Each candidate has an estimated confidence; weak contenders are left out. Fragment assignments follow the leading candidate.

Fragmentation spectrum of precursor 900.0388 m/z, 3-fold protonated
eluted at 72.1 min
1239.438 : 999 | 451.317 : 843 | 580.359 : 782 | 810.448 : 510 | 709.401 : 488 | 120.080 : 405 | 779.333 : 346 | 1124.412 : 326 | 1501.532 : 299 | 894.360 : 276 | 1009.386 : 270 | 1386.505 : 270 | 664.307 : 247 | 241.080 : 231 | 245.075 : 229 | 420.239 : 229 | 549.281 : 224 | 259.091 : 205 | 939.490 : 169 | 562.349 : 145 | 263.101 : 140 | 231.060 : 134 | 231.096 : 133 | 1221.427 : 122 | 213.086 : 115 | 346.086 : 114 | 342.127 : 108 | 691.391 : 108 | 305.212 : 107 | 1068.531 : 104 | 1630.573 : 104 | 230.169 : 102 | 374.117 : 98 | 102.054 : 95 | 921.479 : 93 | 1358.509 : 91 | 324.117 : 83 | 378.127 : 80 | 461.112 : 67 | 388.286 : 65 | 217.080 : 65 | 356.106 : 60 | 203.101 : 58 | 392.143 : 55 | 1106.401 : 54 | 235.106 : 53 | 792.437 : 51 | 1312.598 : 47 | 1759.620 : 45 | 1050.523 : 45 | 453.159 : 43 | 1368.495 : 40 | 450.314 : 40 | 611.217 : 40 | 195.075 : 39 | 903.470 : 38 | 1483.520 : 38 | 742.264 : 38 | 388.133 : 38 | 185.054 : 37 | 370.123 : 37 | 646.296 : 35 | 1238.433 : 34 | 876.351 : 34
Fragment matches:
y1 +K(tmtpro): 451.317
y2 +E: 580.359
y3 +E: 709.401
y4 +T: 810.448
y5 +E: 939.490
y6 +E: 1068.531
y8 +DE: 1312.598
b1 +(tmtpro)-D: 420.239
b2 +E: 549.281
b3 +D: 664.307
b4 +D: 779.333
b5 +D: 894.360
b6 +D: 1009.386
b7 +D: 1124.412
b8 +D: 1239.438
b9 +F: 1386.505
b10 +D: 1501.532
b11 +E: 1630.573
b12 +E: 1759.620
y2-H2O: 562.349
y3-H2O: 691.391
y4-H2O: 792.437
y5-H2O: 921.479
y6-H2O: 1050.523
b3-H2O: 646.296
b5-H2O: 876.351
b7-H2O: 1106.401
b8-H2O: 1221.427
b9-H2O: 1368.495
b10-H2O: 1483.520
a9: 1358.509
int. ET-CO: 203.101
int. ET-H2O: 213.086
int. ED-CO: 217.080
int. DD: 231.060
int. ET: 231.096
int. DF-CO: 235.106
int. EE-H2O: 241.080
int. ED: 245.075
int. EE: 259.091
int. DF: 263.101
int. DDD: 346.086
int. DEE-H2O: 356.106
int. EEE-H2O: 370.123
int. DEE: 374.117
int. DDF: 378.127
int. EEE: 388.133
int. FDE: 392.143
int. DDDD: 461.112
imm E: 102.054
imm F: 120.080
whole tag: 305.212
Top candidate: (tmtpro)-DEDDDDDDFDEEETEEK(tmtpro)
Assignment confidence: 0.99
Runners-up: n/a
Mass error: -4.6 ppm
Explained intensity: 94%
Neutral mass: 2697.095 Da
Termini: one end was not made by the enzyme
Residues whose order the peaks leave open: none

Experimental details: Phosphoproteomics runs (pSer/pThr/pTyr) of TMT-labelled multiplexed samples, acquired in several TMT batches, each fractionated before LC-MS. The sample: fraction: 1. Digestion: trypsin. Fragmentation type: HCD.